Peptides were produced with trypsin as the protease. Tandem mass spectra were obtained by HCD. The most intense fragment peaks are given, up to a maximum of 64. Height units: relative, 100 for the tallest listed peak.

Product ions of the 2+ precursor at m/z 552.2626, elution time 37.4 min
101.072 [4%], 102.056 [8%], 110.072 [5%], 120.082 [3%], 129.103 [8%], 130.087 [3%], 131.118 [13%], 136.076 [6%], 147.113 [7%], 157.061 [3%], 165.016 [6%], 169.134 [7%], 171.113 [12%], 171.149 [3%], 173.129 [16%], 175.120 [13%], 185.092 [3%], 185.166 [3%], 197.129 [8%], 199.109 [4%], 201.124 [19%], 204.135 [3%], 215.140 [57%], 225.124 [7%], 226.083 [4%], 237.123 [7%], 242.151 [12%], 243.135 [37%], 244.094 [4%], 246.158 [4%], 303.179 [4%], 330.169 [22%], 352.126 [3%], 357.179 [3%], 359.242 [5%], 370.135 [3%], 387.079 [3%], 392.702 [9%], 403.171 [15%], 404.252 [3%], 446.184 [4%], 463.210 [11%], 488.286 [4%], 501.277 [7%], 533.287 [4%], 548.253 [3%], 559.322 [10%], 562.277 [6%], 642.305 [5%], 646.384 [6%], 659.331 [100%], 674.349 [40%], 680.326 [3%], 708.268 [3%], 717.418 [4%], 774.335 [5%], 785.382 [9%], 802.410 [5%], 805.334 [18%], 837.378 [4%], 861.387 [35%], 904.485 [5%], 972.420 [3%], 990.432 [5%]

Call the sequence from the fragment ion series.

The 2+ precursor ion, m/z 552.2626, has neutral mass 1102.511 Da.

Reading the y ions from the C-terminus, with water plus a proton (19.018) as the start:
y1 175.120: +156.102 = R
y2 303.179: +128.059 = Q
y3 463.210: +160.031 = C(+57.02)
y4 562.277: +99.067 = V
y5 659.331: +97.054 = P
y7 861.387: +202.056 = a gap consistent with D + S
y8 990.432: +129.045 = E
Gap between the last y ion and the whole peptide (MH+): 113.09 = L/I

Starting from a proton (1.007), the b series reads from the N-terminus:
b2 243.135: +242.128 = a gap consistent with E + L/I, or K + N
b3 330.169: +87.034 = S

From b 330.169, y 659.331 and the neutral mass: 115.03 = D

The spectrum is assigned to LESDPVC[Carbamidomethyl]QR, calculated mass 1102.508 Da. These steps cannot tell L from I.

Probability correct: 99%
Fragment ions: 101.072 -> Q immonium, 102.056 -> E immonium, 169.134 -> int. PV-CO, 175.120 -> y_1+, 197.129 -> int. PV, 215.140 -> a_2+, 225.124 -> b_2-H2O+, 243.135 -> b_2+, 303.179 -> y_2+, 330.169 -> b_3+, 446.184 -> y_3-NH3+, 463.210 -> y_3+, 562.277 -> y_4+, 642.305 -> y_5-NH3+, 659.331 -> y_5+, 861.387 -> y_7+, 972.420 -> y_8-H2O+, 990.432 -> y_8+